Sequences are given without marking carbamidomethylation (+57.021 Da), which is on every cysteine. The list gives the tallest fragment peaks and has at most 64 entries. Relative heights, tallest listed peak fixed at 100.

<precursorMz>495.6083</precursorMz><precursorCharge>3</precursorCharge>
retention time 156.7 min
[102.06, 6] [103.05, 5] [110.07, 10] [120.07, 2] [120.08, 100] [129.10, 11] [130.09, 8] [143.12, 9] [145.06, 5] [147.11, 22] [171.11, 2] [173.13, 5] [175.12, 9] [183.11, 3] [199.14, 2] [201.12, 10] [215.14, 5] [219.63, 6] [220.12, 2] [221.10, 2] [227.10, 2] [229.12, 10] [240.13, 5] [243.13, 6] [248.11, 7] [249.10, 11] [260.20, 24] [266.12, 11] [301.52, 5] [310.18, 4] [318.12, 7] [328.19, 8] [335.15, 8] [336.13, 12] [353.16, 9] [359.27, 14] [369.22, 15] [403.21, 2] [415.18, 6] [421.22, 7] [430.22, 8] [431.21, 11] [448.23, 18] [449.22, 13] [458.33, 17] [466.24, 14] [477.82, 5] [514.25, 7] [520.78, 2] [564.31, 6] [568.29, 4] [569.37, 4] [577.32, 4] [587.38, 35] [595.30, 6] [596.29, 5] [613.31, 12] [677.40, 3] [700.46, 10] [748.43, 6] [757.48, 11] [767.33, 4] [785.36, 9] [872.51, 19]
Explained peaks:
102.06  Imm-E
110.07  Imm-H
120.08  Imm-F
129.10  y1-H2O
130.09  y1-NH3
143.12  internal GL-CO
147.11  y1
171.11  internal GL
173.13  internal SL-CO
183.11  internal SL-H2O
199.14  internal VV
201.12  internal SL
215.14  internal LE-CO
229.12  internal EV
243.13  internal LE
248.11  b2-H2O
249.10  b2-NH3
260.20  y2
266.12  b2
310.18  internal EVV-H2O
328.19  internal EVV
335.15  b3-H2O
336.13  b3-NH3
353.16  b3
359.27  y3
415.18  internal N(+0.98)GLE
448.23  b4-H2O
449.22  b4-NH3
458.33  y4
466.24  b4
514.25  b9²⁺
569.37  y5-H2O
587.38  y5
595.30  b5-H2O
596.29  b5-NH3
613.31  b5
700.46  y6
757.48  y7
785.36  b7
872.51  y8
Putative IDs:
#1 QHSLFN(+0.98)GLEVVLK (99%)
PTMs: deamidation on N6
Calculated monoisotopic mass: 1483.8035 Da
Precursor mass error: -0.3 ppm
Share of listed intensity explained: 80%
Bonds covered: 11 of 12
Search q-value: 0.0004
From protein: UTP20 small subunit processome component (UTP20, A0A8V0YC22)
Protein's organism: Gallus gallus
Precursor neutral mass: 1483.803 Da

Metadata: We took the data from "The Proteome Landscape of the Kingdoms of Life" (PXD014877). Sample conditions: organism: Gallus gallus; fraction: high-pH fraction 7. The digest was prepared with trypsin. Mass spectrometer Q Exactive, fragmentation HCD.